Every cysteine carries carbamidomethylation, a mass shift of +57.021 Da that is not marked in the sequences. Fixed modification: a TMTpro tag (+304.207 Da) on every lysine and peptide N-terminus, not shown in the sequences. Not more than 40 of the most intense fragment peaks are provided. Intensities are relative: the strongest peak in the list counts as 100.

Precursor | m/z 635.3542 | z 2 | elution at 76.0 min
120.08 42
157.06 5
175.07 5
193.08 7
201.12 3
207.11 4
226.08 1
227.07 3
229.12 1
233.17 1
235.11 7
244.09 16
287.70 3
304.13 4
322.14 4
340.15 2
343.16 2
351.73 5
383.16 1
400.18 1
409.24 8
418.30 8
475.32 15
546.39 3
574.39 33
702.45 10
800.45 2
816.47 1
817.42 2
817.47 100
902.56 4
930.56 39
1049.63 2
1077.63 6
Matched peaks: 120.08 = immonium F; 175.07 = y2-18; 193.08 = y2; 201.12 = int. DL-28; 207.11 = int. FS-28; 229.12 = int. DL; 235.11 = int. FS; 244.09 = int. QD; 322.14 = y3-18; 340.15 = y3; 343.16 = int. VQD; 400.18 = int. GVQD; 418.30 = b1; 475.32 = b2; 546.39 = a3; 574.39 = b3; 702.45 = b4; 800.45 = b5-17; 817.47 = b5; 902.56 = a6; 930.56 = b6; 1049.63 = a7; 1077.63 = b7
Candidate: LGVQDLFSS, 99%
Elemental formula: C51[13C]7H93N11[15N]2O18
Monoisotopic mass: 1268.6937 Da
Bond coverage: 7 of 8
Observed mass: 1268.694 Da
Termini: one end was not made by the enzyme
Order taken from the database: none

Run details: Sample origin: Mus musculus. Sample details: extract: streptavidin-enriched biotinylated proteins; fraction: fraction 7. The proteins underwent trypsin digestion. Fragmentation: HCD.